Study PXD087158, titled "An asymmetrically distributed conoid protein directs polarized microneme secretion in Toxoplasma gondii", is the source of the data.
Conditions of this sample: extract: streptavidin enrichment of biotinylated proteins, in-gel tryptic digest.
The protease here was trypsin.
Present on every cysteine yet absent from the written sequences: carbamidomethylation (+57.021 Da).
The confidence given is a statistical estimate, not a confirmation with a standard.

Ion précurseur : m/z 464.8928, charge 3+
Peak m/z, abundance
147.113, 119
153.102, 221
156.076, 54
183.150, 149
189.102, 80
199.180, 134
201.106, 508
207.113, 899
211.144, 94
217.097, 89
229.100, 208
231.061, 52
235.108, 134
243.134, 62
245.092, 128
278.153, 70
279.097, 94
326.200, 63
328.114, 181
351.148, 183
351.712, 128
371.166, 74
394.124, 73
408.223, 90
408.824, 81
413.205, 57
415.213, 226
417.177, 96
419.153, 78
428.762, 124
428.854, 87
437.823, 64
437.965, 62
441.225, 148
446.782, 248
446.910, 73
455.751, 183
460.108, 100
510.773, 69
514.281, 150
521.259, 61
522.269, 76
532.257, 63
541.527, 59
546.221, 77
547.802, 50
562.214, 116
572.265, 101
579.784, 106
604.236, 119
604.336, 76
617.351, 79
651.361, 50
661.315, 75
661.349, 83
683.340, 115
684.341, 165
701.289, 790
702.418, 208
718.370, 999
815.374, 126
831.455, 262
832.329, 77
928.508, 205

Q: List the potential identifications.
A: AYDDPLGFVHMK
Confidence: 99%

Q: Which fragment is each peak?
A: {"y1": 147.11, "y2": 278.15, "y3": 415.21, "y4": 514.28, "y5": 661.35, "y6": 718.37, "y7": 831.46, "y8": 928.51, "y9++": 522.27, "y10++": 579.78, "y11++": 661.32, "b2": 235.11, "b5": 562.21, "b2-H2O": 217.10, "a2": 207.11, "int. DDP": 328.11, "int. YDD": 394.12, "int. GFVH": 441.23, "int. PLGFVH": 651.36}

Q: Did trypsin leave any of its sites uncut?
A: None.

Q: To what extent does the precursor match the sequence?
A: The m/z calculates to 464.8921, so the error is +1.6 ppm.

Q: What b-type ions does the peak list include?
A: b2 and b5.

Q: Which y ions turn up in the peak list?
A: y1, y2, y3, y4, y5, y6, y7, y8, y9, y10 and y11.